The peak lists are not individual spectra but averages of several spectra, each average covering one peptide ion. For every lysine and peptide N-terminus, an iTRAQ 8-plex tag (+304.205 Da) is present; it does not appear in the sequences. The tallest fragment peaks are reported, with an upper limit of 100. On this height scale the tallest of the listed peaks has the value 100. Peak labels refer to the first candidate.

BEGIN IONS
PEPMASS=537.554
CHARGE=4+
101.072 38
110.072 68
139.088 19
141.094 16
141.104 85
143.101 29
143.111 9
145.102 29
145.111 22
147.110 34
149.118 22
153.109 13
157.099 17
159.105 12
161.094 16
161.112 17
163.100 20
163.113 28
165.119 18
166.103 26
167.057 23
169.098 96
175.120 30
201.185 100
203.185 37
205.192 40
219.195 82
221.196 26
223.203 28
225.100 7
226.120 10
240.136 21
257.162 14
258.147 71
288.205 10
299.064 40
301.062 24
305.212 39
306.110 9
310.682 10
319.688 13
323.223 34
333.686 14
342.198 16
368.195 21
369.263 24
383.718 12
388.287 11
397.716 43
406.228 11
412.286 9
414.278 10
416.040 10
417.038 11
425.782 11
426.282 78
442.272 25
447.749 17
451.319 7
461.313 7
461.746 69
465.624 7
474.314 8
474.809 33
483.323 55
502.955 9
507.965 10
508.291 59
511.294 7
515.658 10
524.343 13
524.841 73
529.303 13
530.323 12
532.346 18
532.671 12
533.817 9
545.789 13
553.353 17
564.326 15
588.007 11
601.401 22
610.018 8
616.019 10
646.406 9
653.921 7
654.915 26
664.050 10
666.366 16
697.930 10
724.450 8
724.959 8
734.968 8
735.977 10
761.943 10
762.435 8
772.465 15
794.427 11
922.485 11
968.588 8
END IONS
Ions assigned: 101.072 [Q immonium], 110.072 [H immonium], 161.094 [y2], 240.136 [y3-H2O], 258.147 [y3], 305.212 [tag ion], 333.686 [b3++], 368.195 [y4-H2O], 397.716 [b4++], 414.278 [a1], 442.272 [b1], 461.746 [b5++], 508.291 [b8+++], 511.294 [b2-H2O], 529.303 [b2], 545.789 [b7++], 564.326 [b10+++], 588.007 [b11+++], 601.401 [internal PAK], 666.366 [b3], 761.943 [b8++], 762.435 [b8++ 13C], 794.427 [b4], 922.485 [b5]
Best match: HSHQQPAKPAAQPAA (prob. 99%)
Formula: C80[13C]14H151N29[15N]2O26
Calculated mass: 2146.1857 Da
Intensity explained: 27%
Backbone bonds with an ion: 11 of 14
From protein: Acid shock protein (asr, P36560)

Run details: Organism: Escherichia coli. The fragmentation method was HCD.